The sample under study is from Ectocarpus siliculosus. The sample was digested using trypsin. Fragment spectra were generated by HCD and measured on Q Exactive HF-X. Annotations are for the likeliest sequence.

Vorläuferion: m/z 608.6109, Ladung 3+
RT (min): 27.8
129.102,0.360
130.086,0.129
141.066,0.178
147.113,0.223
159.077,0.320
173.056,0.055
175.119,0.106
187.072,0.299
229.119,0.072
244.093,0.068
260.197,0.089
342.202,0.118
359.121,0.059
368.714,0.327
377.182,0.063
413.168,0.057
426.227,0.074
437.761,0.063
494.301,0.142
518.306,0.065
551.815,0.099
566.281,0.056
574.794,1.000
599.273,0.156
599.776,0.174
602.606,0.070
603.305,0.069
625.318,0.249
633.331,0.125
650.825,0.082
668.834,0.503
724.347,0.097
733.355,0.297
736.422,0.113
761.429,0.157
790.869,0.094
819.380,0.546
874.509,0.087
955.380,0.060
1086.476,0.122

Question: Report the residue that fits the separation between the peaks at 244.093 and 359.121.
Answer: It works out to 115.028, which fits aspartate (D) (residue mass 115.027).

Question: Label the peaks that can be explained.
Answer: 175.119 [y1] | 736.422 [y7] | 368.714 [y7++] | 426.227 [y8++] | 574.794 [y11++] | 625.318 [y12++] | 668.834 [y13++] | 733.355 [y14++] | 790.869 [y15++] | 819.380 [y16++] | 187.072 [b2] | 244.093 [b3] | 359.121 [b4] | 566.281 [y11-NH3++] | 724.347 [y14-H2O++] | 159.077 [a2] | 602.606 [precursor-H2O+++] | 173.056 [GD internal] | 413.168 [PAED internal]

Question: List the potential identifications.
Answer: GEGDESTPAEDGGPPRPR
P(correct): 0.99
Likely interfering peptide: IDILKDSQKR, 2+, precursor 608.36. Ions: 229.119 [b2] | 342.202 [b3] | 518.306 [y4] | 633.331 [y5] | 761.429 [y6] | 874.509 [y7]